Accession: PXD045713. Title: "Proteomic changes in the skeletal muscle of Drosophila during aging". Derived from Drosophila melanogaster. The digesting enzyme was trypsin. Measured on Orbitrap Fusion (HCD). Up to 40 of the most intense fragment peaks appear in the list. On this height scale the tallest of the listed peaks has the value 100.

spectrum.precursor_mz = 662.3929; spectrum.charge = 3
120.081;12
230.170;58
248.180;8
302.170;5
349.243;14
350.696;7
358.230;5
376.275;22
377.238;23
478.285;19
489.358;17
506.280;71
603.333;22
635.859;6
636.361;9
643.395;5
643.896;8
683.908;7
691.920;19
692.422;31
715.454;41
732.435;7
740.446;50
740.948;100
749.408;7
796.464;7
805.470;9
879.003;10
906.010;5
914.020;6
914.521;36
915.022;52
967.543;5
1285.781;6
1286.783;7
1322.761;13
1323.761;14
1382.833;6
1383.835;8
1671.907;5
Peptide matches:
1. [TMT6plex]-FEPPPLGFRPEIK[TMT6plex] - 99%
PTMs: a TMT 6/10/11-plex tag on the N-terminus and a TMT 6/10/11-plex tag on K13
Chemical formula: C90[13C]8H151N19[15N]2O22
Theoretical neutral mass: 1984.1552 Da
Precursor error: +0.9 ppm
Intensity explained: 60%
Bond coverage: 8 of 12
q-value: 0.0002
Measured neutral mass: 1984.157 Da
Residues whose order the peaks leave open: P5-G7, F8-R9, P10-E11
Fragment ions:
y1	376.275
y2	489.358
y4	715.454
y4²⁺	358.230
y9	1285.781
y9²⁺	643.395
y10	1382.833
y10²⁺	691.920
y11²⁺	740.446
b1	377.238
b2	506.280
b3	603.333
b7	967.543
b9²⁺	635.859
a1	349.243
a2	478.285
imm(F)	120.081
cleaved tag	230.170
b9²⁺ M+1	636.361
y10²⁺ M+1	692.422
y9 M+1	1286.783
y10 M+1	1383.835